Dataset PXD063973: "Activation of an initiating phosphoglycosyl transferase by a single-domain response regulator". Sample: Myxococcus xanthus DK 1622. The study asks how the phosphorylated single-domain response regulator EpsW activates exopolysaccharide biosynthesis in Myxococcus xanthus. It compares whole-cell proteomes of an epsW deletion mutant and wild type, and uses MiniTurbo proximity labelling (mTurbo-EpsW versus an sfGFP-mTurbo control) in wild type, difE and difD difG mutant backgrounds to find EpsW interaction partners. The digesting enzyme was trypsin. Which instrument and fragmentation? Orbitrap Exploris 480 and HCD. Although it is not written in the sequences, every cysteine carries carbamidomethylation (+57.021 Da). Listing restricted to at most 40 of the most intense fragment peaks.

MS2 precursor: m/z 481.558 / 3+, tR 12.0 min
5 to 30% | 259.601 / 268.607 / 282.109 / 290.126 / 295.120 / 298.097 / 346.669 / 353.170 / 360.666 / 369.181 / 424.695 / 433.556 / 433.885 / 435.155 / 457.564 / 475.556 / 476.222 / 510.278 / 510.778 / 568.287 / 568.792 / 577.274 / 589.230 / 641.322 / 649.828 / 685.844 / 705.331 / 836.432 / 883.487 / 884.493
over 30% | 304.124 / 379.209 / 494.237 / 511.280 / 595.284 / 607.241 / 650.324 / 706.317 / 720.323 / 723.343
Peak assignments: y3 at 379.209, prec-H2O(3+) at 475.556, y5-H2O at 577.274, y5 at 595.284
Peptide: FM(+15.99)LPEDVESGFR
Match probability: 60%
Other contenders: none close
Precursor neutral mass: 1441.652 Da